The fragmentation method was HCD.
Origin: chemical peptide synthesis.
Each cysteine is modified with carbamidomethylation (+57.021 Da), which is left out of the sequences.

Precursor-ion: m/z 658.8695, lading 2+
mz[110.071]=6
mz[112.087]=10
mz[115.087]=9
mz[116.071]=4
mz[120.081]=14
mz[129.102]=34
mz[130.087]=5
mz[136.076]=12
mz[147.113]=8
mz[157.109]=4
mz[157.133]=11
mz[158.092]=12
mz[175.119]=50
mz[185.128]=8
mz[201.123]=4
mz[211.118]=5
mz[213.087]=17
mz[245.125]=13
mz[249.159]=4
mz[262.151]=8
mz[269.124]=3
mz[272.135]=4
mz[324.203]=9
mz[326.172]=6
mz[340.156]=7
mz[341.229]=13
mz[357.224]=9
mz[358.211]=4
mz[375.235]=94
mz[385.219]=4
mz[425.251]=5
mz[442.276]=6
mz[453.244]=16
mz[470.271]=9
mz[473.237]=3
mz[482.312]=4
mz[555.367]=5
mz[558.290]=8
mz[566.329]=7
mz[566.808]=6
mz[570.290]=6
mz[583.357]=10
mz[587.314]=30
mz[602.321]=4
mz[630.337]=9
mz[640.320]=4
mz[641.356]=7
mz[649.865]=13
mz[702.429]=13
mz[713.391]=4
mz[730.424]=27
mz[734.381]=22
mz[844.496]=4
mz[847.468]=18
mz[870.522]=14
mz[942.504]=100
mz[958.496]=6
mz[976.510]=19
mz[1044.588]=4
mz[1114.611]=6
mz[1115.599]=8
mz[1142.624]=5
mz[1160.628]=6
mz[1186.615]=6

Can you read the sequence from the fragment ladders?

Converting the precursor at m/z 658.8695 (2+) to neutral mass gives 1315.724 Da.

Starting from water plus a proton (19.018), the y series reads from the C-terminus:
y1 175.119: +156.101 = R
y2 262.151: +87.032 = S
y3 375.235: +113.084 = L/I
y5 587.314: +212.079 = a mass that would fit D + P
y6 734.381: +147.067 = F
y7 847.468: +113.087 = L/I
y8 976.510: +129.042 = E
Between the last y ion and the whole peptide (MH+): 340.22 = a gap (residues unknown)

The b series is read from the N-terminus and starts from a proton (1.007):
b2 185.128: +184.121 = a mass that would fit A + L/I
b3 341.229: +156.101 = R
b4 470.271: +129.042 = E
b5 583.357: +113.086 = L/I
b6 730.424: +147.067 = F
b8 942.504: +212.080 = a mass that would fit D + P
b10 1142.624: +200.120 = a mass that would fit L/I + S, or T + V
From: last b ion; to: whole peptide (MH+ - H2O); difference: 156.10 = R

Sequence with mass gaps: [184.121 Da]RELF[212.080 Da]LSR. Any L could be I.

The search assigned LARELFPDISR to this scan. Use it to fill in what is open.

184.121 = LA (calculated 184.121)
212.080 = PD (calculated 212.080)
Calculated mass 1315.725 Da; observed 1315.724 Da.

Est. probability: 99%
Marked peaks: immonium R-NH3 at 112.087, immonium F at 120.081, y1-H2O+ at 157.109, a2+ at 157.133, y1-NH3+ at 158.092, y1+ at 175.119, b2+ at 185.128, internal-IS at 201.123, internal-PD at 213.087, y2-NH3+ at 245.125, y2+ at 262.151, b3-NH3+ at 324.203, internal-PDI at 326.172, b3+ at 341.229, y3-H2O+ at 357.224, y3-NH3+ at 358.211, y3+ at 375.235, a4+ at 442.276, b4-NH3+ at 453.244, b4+ at 470.271, y4-NH3+ at 473.237, y9-NH3++ at 558.290, b5-NH3+ at 566.329, y9++ at 566.808, y5-NH3+ at 570.290, b5+ at 583.357, y5+ at 587.314, precursor-H2O++ at 649.865, a6+ at 702.429, b6-NH3+ at 713.391, b6+ at 730.424, y6+ at 734.381, y7+ at 847.468, b8+ at 942.504, y8-H2O+ at 958.496, y8+ at 976.510, b10+ at 1142.624, y10-NH3+ at 1186.615